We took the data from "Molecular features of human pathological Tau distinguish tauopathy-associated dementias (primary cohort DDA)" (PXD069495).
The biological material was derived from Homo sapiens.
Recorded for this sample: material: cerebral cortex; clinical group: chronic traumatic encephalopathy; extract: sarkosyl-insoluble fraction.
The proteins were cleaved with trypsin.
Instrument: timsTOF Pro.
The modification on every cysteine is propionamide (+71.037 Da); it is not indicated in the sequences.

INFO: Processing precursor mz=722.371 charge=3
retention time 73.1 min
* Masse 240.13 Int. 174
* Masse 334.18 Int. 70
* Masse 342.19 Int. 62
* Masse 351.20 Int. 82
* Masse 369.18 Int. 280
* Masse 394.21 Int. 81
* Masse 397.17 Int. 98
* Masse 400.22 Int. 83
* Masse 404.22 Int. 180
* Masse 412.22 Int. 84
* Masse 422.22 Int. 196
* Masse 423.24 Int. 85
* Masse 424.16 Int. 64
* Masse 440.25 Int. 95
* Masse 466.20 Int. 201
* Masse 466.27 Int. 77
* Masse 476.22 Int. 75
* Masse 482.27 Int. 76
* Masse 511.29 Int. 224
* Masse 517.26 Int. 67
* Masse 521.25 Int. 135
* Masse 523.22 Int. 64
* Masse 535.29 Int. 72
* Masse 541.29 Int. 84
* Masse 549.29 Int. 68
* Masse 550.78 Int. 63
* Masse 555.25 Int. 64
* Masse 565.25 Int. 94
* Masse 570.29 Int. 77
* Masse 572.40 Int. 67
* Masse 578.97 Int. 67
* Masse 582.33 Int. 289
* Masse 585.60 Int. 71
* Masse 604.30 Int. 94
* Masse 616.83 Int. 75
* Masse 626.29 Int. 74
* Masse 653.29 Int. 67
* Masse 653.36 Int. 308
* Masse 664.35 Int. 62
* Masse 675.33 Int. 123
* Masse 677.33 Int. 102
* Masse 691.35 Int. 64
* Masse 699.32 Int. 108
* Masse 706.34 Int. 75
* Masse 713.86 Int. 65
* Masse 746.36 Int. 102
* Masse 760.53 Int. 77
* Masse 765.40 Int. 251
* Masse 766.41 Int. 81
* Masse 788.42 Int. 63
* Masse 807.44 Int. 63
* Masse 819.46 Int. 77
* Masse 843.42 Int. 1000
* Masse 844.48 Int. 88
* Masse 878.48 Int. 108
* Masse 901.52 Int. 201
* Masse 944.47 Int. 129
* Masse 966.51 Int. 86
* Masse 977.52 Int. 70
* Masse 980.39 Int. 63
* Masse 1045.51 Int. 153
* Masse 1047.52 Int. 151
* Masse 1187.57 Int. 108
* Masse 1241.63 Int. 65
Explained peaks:
240.13 → internal-PAA
397.17 → b4
422.22 → y9²⁺
440.25 → internal-PAAVT
476.22 → b5-H2O
511.29 → internal-PAAVTA
565.25 → b6
604.30 → y6
675.33 → y7
746.36 → y8
765.40 → y17²⁺
843.42 → y9
944.47 → y10
1045.51 → y11
1187.57 → y13
Match: (-17.03)-QADVPAAVTAAAATTPAAEDAAAK, probability 0.90
Mods: cyclisation to pyroglutamate on the N-terminus; Monoisotopic mass: 2164.0648 Da; Share of listed intensity explained: 38%; Bond coverage: 10 of 23; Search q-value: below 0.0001; Protein match: Neuromodulin (GAP43, P17677); Protein positions: 167-190; Neutral mass: 2164.091 Da; Residues whose order the peaks leave open: Q1-V4, P5-A6, V8-A11, E19-K24